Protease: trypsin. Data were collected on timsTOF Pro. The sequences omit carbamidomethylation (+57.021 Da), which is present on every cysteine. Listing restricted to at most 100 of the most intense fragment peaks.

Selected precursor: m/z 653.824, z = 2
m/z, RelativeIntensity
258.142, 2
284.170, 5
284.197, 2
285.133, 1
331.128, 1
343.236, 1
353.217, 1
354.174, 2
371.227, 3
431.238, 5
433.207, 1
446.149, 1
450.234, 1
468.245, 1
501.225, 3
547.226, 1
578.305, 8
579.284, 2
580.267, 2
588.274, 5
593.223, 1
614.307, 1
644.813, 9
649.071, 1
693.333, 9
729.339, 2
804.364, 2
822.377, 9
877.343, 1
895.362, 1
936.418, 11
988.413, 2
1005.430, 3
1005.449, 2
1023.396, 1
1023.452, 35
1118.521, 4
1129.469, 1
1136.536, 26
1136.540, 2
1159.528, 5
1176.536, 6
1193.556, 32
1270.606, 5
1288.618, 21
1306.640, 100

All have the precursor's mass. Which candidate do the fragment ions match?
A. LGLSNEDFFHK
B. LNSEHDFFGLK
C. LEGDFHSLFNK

Choose A, LGLSNEDFFHK. Number of matched b and y ions: 13 for A, 1 for B and 1 for C.

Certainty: 0.99
Marked peaks: 284.170 -> y2 +HK, 431.238 -> y3 +F, 578.305 -> y4 +F, 693.333 -> y5 +D, 822.377 -> y6 +E, 936.418 -> y7 +N, 1023.452 -> y8 +S, 1136.536 -> y9 +L, 1193.556 -> y10 +G, 284.197 -> b3 +LGL, 371.227 -> b4 +S, 614.307 -> b6 +NE, 729.339 -> b7 +D, 804.364 -> y6-H2O, 1118.521 -> y9-H2O, 1176.536 -> y10-NH3, 588.274 -> y10-H2O²⁺, 353.217 -> b4-H2O, 468.245 -> b5-NH3, 644.813 -> parent-H2O²⁺, 1306.640 -> parent, 258.142 -> GLS internal, 285.133 -> FH internal, 446.149 -> SNED internal, 547.226 -> DFFH internal